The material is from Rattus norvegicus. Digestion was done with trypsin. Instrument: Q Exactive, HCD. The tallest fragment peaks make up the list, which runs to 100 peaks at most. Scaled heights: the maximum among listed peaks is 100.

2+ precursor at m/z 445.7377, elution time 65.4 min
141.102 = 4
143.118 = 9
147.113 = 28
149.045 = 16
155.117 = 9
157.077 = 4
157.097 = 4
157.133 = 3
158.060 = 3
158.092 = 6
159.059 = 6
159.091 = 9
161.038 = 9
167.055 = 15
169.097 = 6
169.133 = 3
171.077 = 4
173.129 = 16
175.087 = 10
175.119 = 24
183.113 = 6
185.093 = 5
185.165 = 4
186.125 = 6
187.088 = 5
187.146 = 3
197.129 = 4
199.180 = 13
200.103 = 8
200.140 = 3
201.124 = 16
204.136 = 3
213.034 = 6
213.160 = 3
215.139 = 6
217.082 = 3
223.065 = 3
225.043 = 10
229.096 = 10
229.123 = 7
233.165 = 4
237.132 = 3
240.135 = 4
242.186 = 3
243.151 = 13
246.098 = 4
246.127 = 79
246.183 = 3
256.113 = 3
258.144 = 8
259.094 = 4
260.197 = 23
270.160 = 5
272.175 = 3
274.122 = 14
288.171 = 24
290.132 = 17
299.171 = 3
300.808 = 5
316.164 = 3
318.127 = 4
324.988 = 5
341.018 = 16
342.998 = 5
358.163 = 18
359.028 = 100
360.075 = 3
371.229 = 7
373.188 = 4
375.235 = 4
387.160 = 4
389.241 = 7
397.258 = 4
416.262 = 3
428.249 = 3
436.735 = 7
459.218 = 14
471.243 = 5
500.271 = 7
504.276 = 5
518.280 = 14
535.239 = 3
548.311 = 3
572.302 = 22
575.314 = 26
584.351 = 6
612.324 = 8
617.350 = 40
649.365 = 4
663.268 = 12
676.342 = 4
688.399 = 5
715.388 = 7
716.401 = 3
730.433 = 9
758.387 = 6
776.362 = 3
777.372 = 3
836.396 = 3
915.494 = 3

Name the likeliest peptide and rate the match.
C[+57.0215]LVEELK
Confidence: high, 99%
Could also be: nothing close

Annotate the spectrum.
147.113 -> y1 | 242.186 -> y2-H2O | 246.127 -> a2 | 256.113 -> b2-H2O | 260.197 -> y2 | 274.122 -> b2 | 358.163 -> int(VEE) | 371.229 -> y3-H2O | 373.188 -> b3 | 389.241 -> y3 | 436.735 -> prec-H2O++ | 471.243 -> int(LVEE) | 500.271 -> y4-H2O | 518.280 -> y4 | 617.350 -> y5 | 730.433 -> y6

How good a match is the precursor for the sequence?
With a calculated m/z of 445.7362, the error comes to +3.3 ppm.

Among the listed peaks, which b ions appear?
b2 and b3.